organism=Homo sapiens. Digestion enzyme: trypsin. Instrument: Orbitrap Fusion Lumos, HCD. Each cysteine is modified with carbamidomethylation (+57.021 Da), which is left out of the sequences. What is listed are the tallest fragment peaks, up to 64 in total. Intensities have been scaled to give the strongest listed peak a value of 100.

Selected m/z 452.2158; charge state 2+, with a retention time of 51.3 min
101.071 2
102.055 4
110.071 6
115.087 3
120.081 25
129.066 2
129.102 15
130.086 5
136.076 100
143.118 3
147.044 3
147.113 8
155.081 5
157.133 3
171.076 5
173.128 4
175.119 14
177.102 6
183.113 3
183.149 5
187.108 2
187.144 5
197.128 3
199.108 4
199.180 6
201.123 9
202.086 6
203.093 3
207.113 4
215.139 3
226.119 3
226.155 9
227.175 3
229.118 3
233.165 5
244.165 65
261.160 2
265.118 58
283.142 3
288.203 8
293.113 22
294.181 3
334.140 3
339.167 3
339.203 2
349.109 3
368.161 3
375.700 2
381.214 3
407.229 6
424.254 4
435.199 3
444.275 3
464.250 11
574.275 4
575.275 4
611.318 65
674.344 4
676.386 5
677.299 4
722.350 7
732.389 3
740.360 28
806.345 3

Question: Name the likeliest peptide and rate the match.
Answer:
1. YQ(deam)FGYPK, secure, 99%

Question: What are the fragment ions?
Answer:
- 120.081: F immonium
- 129.102: y1-H2O
- 130.086: y1-NH3
- 136.076: Y immonium
- 147.113: y1
- 226.155: y2-H2O
- 244.165: y2
- 265.118: a2
- 293.113: b2
- 334.140: int. Q(deam)FG
- 368.161: int. FGY
- 407.229: y3
- 464.250: y4
- 611.318: y5
- 740.360: y6

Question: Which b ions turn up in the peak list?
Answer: b2.

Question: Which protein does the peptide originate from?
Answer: Galactose-3-O-sulfotransferase 4 (GAL3ST4, Q96RP7), residues 103 to 109.